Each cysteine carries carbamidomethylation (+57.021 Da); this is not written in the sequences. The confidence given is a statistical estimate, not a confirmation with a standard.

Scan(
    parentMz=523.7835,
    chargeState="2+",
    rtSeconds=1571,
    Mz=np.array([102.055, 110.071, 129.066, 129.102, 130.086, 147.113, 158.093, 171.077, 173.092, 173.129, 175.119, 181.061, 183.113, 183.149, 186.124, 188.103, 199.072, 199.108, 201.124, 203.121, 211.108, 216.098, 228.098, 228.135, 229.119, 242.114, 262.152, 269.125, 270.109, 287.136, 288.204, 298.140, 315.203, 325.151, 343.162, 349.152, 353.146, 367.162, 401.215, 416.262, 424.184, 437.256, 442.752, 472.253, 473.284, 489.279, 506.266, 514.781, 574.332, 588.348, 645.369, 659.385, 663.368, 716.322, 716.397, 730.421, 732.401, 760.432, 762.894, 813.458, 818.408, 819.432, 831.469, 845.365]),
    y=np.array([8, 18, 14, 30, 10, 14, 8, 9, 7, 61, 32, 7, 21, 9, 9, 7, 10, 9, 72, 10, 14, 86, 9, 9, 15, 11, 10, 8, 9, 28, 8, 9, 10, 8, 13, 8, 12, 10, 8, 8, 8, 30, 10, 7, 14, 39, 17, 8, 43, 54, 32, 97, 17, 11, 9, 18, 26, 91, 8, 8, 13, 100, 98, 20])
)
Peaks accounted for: y1+ +R (175.119), y2+ +S (262.152), y4+ +NI (489.279), y5+ +V (588.348), y6+ +A (659.385), y7+ +T (760.432), y8+ +A (831.469), b2+ +TN (216.098), b3+ +A (287.136), y1-NH3+ (158.093), y4-NH3+ (472.253), y8-H2O+ (813.458), b2-NH3+ (199.072), b3-H2O+ (269.125), b3-NH3+ (270.109), a2+ (188.103), precursor-H2O++ (514.781), internal AT (173.092), internal IS-CO (173.129), internal IS-H2O (183.113), internal IS (201.124), internal NI (228.135)
Candidate: TNATAVNISR - 0.99
Elemental formula: C42H75N15O16; Calculated mass: 1045.5516 Da; Error: +0.8 ppm; Explained intensity: 54%; Backbone bonds with an ion: 7 of 9; Residues the ladder does not order: T1-N2, N7-I8

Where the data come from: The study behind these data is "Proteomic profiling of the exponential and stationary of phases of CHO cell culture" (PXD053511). Taxon: Cricetulus griseus. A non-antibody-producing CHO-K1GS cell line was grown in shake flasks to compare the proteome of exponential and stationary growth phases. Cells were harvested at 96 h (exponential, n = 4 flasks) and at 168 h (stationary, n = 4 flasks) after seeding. Sample conditions: strain: CHO-K1GS (non-antibody producing); material: cell pellet; medium: CD FortiCHO with 4 mM L-glutamine; treatment: cycloheximide before harvest; dose: 100 µg/ml for 5 min; time: 96 h (exponential phase). Proteins were subjected to digestion with trypsin. Tandem mass spectra were obtained on Orbitrap Eclipse by means of HCD fragmentation.